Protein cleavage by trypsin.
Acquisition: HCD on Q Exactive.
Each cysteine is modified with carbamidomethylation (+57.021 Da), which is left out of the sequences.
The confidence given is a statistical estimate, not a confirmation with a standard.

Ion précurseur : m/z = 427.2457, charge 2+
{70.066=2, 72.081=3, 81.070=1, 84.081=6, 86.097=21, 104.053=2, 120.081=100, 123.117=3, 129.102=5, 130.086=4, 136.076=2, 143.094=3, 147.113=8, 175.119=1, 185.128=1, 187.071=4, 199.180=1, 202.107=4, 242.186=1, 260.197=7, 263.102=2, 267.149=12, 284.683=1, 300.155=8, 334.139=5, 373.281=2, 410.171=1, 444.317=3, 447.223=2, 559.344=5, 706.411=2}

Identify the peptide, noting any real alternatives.
FFDALLK
Probability correct: 99%

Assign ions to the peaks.
| m/z | ion |
|---|---|
| 120.081 | imm. F |
| 86.097 | imm. L/I |
| 267.149 | a_2 |
| 300.155 | int. DAL |
| 147.113 | y_1 |
| 260.197 | y_2 |
| 84.081 | imm. K-17 |
| 129.102 | y_1-18 |
| 559.344 | y_5 |
| 334.139 | int. FDA |
| 130.086 | y_1-17 |
| 187.071 | int. DA |
| 444.317 | y_4 |
| 263.102 | int. FD |
| 706.411 | y_6 |
| 447.223 | int. FDAL |
| 373.281 | y_3 |
| 410.171 | b_3 |
| 242.186 | y_2-18 |
| 185.128 | int. AL |

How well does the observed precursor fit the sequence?
Compared with the calculated m/z (427.2445), the error amounts to +2.7 ppm.

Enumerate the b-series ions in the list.
b3.

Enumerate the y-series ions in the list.
y1, y2, y3, y4, y5 and y6.